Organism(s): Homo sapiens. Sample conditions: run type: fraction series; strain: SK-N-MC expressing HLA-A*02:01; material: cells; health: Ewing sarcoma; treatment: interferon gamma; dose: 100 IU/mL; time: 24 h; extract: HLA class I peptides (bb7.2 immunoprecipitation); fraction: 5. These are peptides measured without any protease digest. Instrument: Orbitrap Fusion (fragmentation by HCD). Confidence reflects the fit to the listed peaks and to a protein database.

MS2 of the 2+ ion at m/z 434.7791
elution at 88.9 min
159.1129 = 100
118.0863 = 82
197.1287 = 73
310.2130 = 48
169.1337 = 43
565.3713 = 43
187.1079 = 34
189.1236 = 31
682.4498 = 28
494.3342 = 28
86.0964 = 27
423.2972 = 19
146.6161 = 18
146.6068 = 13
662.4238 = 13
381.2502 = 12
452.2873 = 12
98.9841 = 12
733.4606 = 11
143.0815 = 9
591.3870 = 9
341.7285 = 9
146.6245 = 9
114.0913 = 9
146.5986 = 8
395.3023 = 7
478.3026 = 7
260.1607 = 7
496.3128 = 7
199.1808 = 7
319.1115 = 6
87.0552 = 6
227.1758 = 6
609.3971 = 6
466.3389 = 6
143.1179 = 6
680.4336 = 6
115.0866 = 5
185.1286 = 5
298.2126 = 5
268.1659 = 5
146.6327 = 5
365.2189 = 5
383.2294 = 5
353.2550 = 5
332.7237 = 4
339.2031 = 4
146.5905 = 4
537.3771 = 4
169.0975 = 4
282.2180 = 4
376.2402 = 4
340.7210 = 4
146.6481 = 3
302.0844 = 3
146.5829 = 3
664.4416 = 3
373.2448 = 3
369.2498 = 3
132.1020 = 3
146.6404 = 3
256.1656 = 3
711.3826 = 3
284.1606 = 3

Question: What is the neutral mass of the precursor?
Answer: 867.544 Da, i.e. (m/z − 1.00728) × 2.

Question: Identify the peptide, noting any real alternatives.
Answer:
  SVPVIIAAV (99%)

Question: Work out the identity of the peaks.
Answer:
118.09 → y1
189.12 → y2
260.16 → y3
373.24 → y4
682.45 → y7
187.11 → b2
284.16 → b3
383.23 → b4
496.31 → b5
609.40 → b6
680.43 → b7
169.10 → b2-H2O
365.22 → b4-H2O
478.30 → b5-H2O
591.39 → b6-H2O
662.42 → b7-H2O
733.46 → b8-H2O
159.11 → a2
256.17 → a3
115.09 → internal AA-CO
143.08 → internal AA
169.13 → internal VP-CO
185.13 → internal IA
197.13 → internal VP
199.18 → internal II-CO
227.18 → internal II
298.21 → internal IIA
310.21 → internal PVI
369.25 → internal IIAA
423.30 → internal PVII
494.33 → internal PVIIA
565.37 → internal PVIIAA
86.10 → immonium L/I

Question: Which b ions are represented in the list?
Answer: b2, b3, b4, b5, b6 and b7.

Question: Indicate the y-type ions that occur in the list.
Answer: y1, y2, y3, y4 and y7.

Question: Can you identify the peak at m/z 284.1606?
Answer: Ion: b3. m/z: 284.1606. Corresponds to the first 3 residues (SVP), charge 1+.